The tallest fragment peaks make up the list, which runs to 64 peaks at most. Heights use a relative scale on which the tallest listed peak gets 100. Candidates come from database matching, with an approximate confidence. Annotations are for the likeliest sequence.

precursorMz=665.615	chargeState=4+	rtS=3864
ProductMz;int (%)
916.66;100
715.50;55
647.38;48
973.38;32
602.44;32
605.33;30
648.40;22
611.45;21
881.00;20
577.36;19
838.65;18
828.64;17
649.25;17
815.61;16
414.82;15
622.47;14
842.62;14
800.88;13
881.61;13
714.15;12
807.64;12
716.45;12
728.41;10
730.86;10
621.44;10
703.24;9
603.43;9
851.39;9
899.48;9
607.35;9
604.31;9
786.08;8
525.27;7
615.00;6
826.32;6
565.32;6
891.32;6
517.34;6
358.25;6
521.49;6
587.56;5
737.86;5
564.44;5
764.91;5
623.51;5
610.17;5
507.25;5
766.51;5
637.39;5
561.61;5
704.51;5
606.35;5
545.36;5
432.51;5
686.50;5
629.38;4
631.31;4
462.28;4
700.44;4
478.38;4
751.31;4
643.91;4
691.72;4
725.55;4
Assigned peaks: 602.44 y5, 715.50 y6, 828.64 y7, 414.82 y7^2+, 728.41 y13^2+, 786.08 y14^2+, 842.62 y15^2+, 631.31 b5, 815.61 b14^2+, 881.00 b15^2+, 916.66 b16^2+, 973.38 b17^2+, 838.65 b22^3+, 899.48 y8 or y16^2+, 603.43 y5 isotope, 716.45 y6 isotope
Match: PKYEIMTILDPKAEMAIIDNLLK
Reliability: 99%
Modifications: none | Explained intensity: 46% | Bonds covered: 10 of 22 | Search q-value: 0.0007 | Protein: Small ribosomal subunit protein bS6 (rpsF, Q4AA43) | Protein positions: 2-24 | Organism: Mesomycoplasma hyopneumoniae | Observed mass: 2658.431 Da | Order not shown by the fragments: P1-I5, M6-I8, P11-E14, D19-L22

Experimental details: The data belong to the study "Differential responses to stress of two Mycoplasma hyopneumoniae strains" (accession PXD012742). Species listed for the study: Mesomycoplasma hyopneumoniae J and Mesomycoplasma hyopneumoniae 7448. Sample conditions: strain: 7448; treatment: control (no stress). Proteins were cut into peptides with trypsin. Mass spectrometer LTQ Orbitrap Elite, fragmentation CID. Fragments were measured at unit resolution, so match them within 0.5 m/z.